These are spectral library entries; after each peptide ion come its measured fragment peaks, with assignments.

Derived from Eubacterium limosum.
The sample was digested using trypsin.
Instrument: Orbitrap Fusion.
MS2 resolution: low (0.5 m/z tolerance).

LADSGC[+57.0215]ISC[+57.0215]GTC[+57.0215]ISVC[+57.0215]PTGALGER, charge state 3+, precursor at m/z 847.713
400.74 11 y8++
471.87 6
474.28 9 y4
480.87 39 y9++
573.81 14 y11++
602.23 13 y6
630.39 5 y12++
642.04 5
653.00 14
698.37 25 b13++
699.31 11
703.40 5 y7
710.51 7 y13++
717.31 26 b7
718.37 9 b7 isotope
732.87 34 b14-H2O++
741.67 11 b14++
773.56 9
778.20 5
782.22 58 b15-H2O++
782.86 54
783.51 7
784.51 5
786.57 9
789.56 14 y15++
791.71 6
795.37 8
800.42 71 y8
801.40 24 y8 isotope
804.42 5 b8
812.33 42
813.09 10
821.75 6
825.74 9
826.83 7
829.67 8
836.11 6
862.53 10 b16-H2O++
871.50 19 b16++
913.10 24 y17++
960.36 100 y9
961.32 36 y9 isotope
962.22 9
964.42 5 b9
970.66 6 b18++
1025.19 7
1034.60 9 b20++
1035.56 5
1059.49 15 y10
1060.49 5 y10 isotope
1090.65 5
1091.31 6
1122.48 7 b11
1146.51 16 y11
1147.51 10 y11 isotope
1184.33 5
1282.44 10 b12
1395.55 15 b13
1396.59 7 b13 isotope
1464.41 6
1465.42 6
1482.50 7 b14
1581.57 12 b15
1582.58 9 b15 isotope
Posterior probability: 99%